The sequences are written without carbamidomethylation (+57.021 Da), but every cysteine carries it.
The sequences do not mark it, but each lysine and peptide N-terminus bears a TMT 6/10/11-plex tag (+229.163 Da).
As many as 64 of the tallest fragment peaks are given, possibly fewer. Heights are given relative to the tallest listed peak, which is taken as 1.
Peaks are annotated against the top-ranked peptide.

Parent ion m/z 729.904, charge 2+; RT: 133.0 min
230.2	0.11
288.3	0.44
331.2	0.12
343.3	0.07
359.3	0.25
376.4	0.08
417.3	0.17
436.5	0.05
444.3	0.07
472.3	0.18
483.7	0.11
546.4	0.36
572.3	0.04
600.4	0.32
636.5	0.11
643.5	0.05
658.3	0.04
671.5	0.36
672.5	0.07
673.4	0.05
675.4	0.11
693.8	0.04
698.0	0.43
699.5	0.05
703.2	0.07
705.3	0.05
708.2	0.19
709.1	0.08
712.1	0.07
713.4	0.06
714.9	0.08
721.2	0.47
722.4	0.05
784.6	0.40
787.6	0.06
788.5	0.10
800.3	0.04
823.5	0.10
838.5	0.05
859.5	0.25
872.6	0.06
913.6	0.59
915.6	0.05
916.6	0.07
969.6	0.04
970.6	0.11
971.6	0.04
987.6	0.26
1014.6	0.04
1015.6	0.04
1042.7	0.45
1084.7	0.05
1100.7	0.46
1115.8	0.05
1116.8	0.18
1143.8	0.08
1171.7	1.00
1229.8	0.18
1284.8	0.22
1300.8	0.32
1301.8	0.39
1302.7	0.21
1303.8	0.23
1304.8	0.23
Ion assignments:
mz,ion
288.3,y2 +LR
417.3,y3 +E
546.4,y4 +E
675.4,y5 +E
788.5,y6 +L
859.5,y7 +A
987.6,y8 +Q
1100.7,y9 +L
359.3,b1 +E
472.3,b2 +L
600.4,b3 +Q
671.5,b4 +A
784.6,b5 +L
913.6,b6 +E
1042.7,b7 +E
1171.7,b8 +E
1284.8,b9 +L
658.3,y5-NH3
969.6,y8-H2O
970.6,y8-NH3
331.2,a1
444.3,a2
572.3,a3
643.5,a4
1014.6,a7
1143.8,a8
721.2,precursor-H2O++
672.5,b4 M+1
971.6,y8-NH3 M+1
Suggested sequence: ELQALEEELR, probability 0.99
Calculated mass: 1457.7929 Da
Protein: Tubulin epsilon and delta complex protein 1 (TEDC1, Q86SX3)
Precursor neutral mass: 1457.793 Da

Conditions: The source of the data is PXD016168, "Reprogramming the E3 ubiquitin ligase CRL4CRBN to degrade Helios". The sample originates from Homo sapiens. Sample conditions: run type: fraction series; strain: Jurkat; material: cells; health: T-cell acute lymphoblastic leukemia cell line; time: 4 hours; tmt channels: vehicle (DMSO) x3, ALV1 1 µM, ALV2 1 µM; fraction: 16. Digestion enzyme: trypsin. These are CID spectra acquired on Orbitrap Fusion Lumos. Fragment m/z values are accurate only to about 0.5.